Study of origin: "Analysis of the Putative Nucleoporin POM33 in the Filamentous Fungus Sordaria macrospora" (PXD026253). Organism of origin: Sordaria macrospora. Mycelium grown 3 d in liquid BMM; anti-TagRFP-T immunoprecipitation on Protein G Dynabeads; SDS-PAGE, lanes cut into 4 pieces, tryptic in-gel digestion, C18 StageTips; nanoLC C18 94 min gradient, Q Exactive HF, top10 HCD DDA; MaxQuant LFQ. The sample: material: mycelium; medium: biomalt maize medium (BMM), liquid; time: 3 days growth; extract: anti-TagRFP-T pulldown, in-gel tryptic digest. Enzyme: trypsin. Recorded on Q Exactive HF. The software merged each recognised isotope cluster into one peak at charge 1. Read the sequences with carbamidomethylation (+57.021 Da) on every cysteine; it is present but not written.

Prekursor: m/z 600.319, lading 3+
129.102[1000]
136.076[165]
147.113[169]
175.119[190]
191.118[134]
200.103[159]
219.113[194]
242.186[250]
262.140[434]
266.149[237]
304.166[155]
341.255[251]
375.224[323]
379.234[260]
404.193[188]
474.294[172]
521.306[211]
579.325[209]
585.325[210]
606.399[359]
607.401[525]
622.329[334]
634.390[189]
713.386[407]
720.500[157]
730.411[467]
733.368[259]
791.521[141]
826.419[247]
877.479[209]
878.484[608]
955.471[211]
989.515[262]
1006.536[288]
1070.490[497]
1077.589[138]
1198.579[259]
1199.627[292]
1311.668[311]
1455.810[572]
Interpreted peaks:
129.10: a2
136.08: imm Y
175.12: y1
304.17: b3
622.33: y5
826.42: y7
955.47: y8
1070.49: y9
1198.58: y10
1311.67: y11
Assignment: GVFAIIKDEGFGNLYR (99%)
Mods: none
Matched intensity: 29%
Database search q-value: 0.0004
Protein match: Uncharacterized protein (SMACR_07799, A0A8S8ZII8)
Species: Sordaria macrospora
Measured neutral mass: 1797.935 Da
Residues the ladder does not order: G1-F3, A4-I5, G10-F11, G12-Y15